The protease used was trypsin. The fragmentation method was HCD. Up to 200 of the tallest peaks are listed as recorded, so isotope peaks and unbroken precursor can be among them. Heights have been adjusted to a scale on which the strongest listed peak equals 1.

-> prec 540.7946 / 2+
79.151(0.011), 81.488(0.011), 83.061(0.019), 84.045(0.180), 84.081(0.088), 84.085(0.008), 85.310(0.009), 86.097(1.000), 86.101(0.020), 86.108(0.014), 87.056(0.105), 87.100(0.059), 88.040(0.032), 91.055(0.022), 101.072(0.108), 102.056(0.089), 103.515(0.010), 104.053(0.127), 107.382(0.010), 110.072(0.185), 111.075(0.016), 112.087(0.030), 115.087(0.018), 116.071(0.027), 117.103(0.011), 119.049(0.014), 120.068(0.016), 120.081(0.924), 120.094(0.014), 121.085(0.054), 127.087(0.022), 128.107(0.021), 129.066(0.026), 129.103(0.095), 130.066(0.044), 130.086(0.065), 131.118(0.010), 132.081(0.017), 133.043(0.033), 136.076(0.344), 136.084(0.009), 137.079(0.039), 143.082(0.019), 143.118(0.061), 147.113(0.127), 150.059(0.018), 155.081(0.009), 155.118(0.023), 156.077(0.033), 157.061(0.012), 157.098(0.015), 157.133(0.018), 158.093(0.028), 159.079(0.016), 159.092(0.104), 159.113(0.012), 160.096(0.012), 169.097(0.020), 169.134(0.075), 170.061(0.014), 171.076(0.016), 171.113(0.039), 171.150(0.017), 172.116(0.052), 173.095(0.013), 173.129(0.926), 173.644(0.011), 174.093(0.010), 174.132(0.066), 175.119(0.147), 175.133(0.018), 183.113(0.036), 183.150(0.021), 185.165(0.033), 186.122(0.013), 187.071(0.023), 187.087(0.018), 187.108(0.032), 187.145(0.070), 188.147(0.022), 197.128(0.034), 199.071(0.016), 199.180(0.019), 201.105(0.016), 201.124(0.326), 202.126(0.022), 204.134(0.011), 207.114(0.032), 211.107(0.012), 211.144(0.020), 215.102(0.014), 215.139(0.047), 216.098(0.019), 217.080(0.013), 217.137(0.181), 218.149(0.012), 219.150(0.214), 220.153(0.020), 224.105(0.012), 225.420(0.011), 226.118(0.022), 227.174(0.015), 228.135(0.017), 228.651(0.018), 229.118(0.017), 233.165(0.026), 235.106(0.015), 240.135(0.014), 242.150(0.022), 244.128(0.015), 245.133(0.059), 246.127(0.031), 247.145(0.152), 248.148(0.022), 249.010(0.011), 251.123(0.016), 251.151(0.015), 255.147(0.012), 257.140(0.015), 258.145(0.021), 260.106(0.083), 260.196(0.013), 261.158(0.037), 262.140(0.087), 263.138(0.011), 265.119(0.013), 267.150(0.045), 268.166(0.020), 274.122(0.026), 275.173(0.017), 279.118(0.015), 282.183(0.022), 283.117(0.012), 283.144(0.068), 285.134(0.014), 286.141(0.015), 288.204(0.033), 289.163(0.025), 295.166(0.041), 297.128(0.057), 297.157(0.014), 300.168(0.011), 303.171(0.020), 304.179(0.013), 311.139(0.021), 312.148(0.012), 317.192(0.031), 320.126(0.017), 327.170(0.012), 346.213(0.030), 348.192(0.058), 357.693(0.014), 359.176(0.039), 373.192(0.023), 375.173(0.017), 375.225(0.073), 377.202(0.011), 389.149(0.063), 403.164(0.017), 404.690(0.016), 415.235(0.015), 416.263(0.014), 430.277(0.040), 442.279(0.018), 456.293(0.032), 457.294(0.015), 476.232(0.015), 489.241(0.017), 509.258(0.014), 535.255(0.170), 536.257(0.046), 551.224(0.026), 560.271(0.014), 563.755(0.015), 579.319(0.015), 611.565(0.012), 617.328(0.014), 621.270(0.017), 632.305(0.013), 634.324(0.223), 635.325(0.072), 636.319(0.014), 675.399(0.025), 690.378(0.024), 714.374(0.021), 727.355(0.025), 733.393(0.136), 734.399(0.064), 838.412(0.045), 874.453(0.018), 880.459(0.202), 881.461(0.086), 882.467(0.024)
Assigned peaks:
| m/z | ion |
|---|---|
| 147.113 | y1+ +K |
| 262.140 | y2+ +D |
| 375.225 | y3+ +L |
| 535.255 | y4+ +C[+57.0215] |
| 634.324 | y5+ +V |
| 733.393 | y6+ +V |
| 880.459 | y7+ +F |
| 201.124 | b2+ +SL |
| 348.192 | b3+ +F |
| 129.103 | y1-H2O+ |
| 130.086 | y1-NH3+ |
| 244.128 | y2-H2O+ |
| 183.113 | b2-H2O+ |
| 173.129 | a2+ |
| 219.150 | int. FV-CO |
| 229.118 | int. LD |
| 233.165 | int. LF-CO |
| 246.127 | int. C[+57.0215]L-CO |
| 247.145 | int. FV |
| 260.106 | int. VC[+57.0215] |
| 261.158 | int. LF |
| 274.122 | int. C[+57.0215]L |
| 346.213 | int. FVV |
| 359.176 | int. VVC[+57.0215] |
| 373.192 | int. VC[+57.0215]L |
| 389.149 | int. C[+57.0215]LD |
| 84.081 | imm. K-NH3 |
| 86.097 | imm. L/I |
| 88.040 | imm. D |
| 120.081 | imm. F |
| 133.043 | imm. C(cam) |
| 121.085 | imm. F M+1 |
| 174.132 | a2+ M+1 |
| 175.133 | a2+ M+2 |
| 202.126 | b2+ M+1 |
| 220.153 | int. FV-CO M+1 |
| 248.148 | int. FV M+1 |
| 536.257 | y4+ M+1 |
| 635.325 | y5+ M+1 |
| 734.399 | y6+ M+1 |
| 881.461 | y7+ M+1 |
| 882.467 | y7+ M+2 |
Matches:
- SLFVVC[+57.0215]LDK (99%)
Modifications: carbamidomethylation on C6 | Formula: C49H81N11O14S | Calculated mass: 1079.5685 Da | Precursor error: +5.7 ppm | Neutral mass: 1079.575 Da | Order not fixed by the main ion series: S1-L2